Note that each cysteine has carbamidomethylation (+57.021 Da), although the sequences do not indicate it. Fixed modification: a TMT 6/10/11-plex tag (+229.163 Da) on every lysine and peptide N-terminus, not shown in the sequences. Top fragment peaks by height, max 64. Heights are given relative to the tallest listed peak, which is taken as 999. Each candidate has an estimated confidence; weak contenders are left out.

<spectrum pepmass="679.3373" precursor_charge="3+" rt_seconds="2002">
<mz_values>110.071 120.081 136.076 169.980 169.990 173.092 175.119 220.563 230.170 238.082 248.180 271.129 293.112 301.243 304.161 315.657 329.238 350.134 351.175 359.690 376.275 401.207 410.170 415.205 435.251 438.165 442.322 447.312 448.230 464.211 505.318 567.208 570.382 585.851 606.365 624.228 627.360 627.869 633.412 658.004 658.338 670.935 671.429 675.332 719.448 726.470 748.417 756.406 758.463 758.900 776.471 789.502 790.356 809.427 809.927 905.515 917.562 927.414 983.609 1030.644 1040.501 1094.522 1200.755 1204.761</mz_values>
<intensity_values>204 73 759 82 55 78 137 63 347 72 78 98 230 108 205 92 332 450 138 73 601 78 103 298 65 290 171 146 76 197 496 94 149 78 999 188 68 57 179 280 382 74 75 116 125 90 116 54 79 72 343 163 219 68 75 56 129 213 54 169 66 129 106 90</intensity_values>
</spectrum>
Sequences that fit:
* FLSGNM[Oxidation]TLHDELEER (90%)
PTMs: oxidation on M6 | Explained intensity: 23% | Bond coverage: 7 of 14 | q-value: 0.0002 | Taxon: Oceanidesulfovibrio marinus | Stretches of unproven order: F1-N5, M6-T7, E11-E13
Assignments:
658.34 parent-CH4SO+++ isotope
230.17 whole tag
658.00 parent-CH4SO+++
790.36 y6
927.41 y7
304.16 y2
110.07 immonium H
464.21 y7++
175.12 y1
675.33 y5
748.42 b5
120.08 immonium F
1040.50 y8
Looks chimeric with: VIQGVSVAK, 2+, precursor 679.94. Ions: y1 376.28, b2 442.32, y2 447.31, b3 570.38, y4 633.41, b5 726.47, y6 789.50, y7 917.56, b8 983.61, y8 1030.64

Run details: The specimen is from Oceanidesulfovibrio marinus. Proteins were subjected to digestion with trypsin. Fragmentation was carried out by HCD, with Q Exactive Plus as the instrument.